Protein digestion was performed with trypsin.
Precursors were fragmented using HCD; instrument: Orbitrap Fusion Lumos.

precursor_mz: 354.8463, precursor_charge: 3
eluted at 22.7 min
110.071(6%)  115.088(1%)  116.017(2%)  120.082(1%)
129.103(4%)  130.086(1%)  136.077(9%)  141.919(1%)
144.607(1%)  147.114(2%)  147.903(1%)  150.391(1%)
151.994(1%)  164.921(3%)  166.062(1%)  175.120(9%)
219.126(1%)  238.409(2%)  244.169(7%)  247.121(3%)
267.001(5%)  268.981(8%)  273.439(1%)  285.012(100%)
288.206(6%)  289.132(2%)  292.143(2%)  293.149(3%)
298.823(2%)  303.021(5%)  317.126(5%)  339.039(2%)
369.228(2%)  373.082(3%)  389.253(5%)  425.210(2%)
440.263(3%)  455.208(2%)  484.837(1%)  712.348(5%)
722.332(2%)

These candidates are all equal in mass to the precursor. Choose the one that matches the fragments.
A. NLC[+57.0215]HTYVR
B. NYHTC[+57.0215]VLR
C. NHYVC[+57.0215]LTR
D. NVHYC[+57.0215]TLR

Candidate D: NVHYC[+57.0215]TLR. Matched b and y ions stand at 2 for A, 3 for B, 2 for C and 6 for D.

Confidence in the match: 98%
Fragment annotation: 175.12 is y1 | 288.21 is y2 | 144.61 is y2^2 | 389.25 is y3 | 712.35 is y5 | 425.21 is y6^2 | 110.07 is immonium H | 136.08 is immonium Y